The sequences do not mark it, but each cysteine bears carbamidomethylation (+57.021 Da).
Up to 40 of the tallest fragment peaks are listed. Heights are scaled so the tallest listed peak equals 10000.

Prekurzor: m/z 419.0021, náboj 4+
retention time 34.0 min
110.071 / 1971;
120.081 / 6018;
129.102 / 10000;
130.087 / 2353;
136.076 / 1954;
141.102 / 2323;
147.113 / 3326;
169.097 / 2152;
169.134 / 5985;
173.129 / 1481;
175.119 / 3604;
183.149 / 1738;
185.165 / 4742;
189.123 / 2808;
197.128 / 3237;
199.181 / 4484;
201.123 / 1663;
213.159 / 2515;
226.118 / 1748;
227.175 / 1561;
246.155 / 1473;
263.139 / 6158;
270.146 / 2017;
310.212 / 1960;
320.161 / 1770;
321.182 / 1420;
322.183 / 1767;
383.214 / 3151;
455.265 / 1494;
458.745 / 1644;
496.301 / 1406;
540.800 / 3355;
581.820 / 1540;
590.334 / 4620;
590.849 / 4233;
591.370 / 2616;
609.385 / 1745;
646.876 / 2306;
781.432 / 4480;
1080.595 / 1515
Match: APVIIVGNKGDLLHAR
Confidence: 99%
Alternative assignments: none found
Elemental formula: C75H129N23O20
Mass error: +0.5 ppm
Intensity explained: 34%
Bond coverage: 11 of 15
Measured neutral mass: 1671.979 Da
Residues the ladder does not order: A1-P2, V3-I4, G7-N8, G10-D11
Peak annotations:
y1: 175.119
y2: 246.155
y3: 383.214
y4: 496.301
y5: 609.385
y7: 781.432
y8^2: 455.265
y10: 1080.595
y10^2: 540.800
y11^2: 590.334
y12^2: 646.876
b2: 169.097
y11-NH3^2: 581.820
a2: 141.102
internal-PVI: 310.212
immonium H: 110.071

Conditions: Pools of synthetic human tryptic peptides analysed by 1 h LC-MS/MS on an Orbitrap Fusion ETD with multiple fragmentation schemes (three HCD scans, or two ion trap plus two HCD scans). Frag. method: HCD. The peptides are synthetic standards.